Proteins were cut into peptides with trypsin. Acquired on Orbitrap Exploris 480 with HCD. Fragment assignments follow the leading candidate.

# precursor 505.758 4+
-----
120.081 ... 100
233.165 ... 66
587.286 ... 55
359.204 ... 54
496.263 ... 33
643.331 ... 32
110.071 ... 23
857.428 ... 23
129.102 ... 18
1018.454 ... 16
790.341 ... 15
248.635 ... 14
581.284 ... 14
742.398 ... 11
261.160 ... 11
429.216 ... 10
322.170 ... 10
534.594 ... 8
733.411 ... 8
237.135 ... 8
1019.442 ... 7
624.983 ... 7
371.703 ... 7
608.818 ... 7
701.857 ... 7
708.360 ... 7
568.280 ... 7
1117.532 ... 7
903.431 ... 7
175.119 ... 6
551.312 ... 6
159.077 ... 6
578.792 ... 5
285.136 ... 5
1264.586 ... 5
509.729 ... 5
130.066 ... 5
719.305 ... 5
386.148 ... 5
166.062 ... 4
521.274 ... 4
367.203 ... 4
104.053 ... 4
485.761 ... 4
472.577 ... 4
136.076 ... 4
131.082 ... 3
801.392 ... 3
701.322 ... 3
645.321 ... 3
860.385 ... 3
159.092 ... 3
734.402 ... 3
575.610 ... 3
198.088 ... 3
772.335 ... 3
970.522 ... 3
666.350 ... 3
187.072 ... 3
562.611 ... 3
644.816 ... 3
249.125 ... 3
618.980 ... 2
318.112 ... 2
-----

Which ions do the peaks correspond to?
175.12 y1, 359.20 y3, 496.26 y4, 248.64 y4^2, 643.33 y5, 322.17 y5^2, 742.40 y6, 371.70 y6^2, 857.43 y7, 429.22 y7^2, 970.52 y8, 485.76 y8^2, 521.27 y9^2, 578.79 y10^2, 708.36 y12^2, 472.58 y12^3, 801.39 y14^2, 534.59 y14^3, 568.28 y15^3, 587.29 y16^3, 624.98 y17^3, 261.16 b2, 367.20 b7^2, 233.17 a2, 131.08 internal GT-CO, 159.08 internal GT, 187.07 internal GE, 285.14 internal FH, 318.11 internal MDA, 104.05 immonium M, 110.07 immonium H, 120.08 immonium F

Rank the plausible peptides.
FIGTGEKMDAIDVFHPSR (firm, 99%)

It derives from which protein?
Signal recognition particle protein (ffh, F0RF31, Cellulophaga lytica), residues 271 to 288.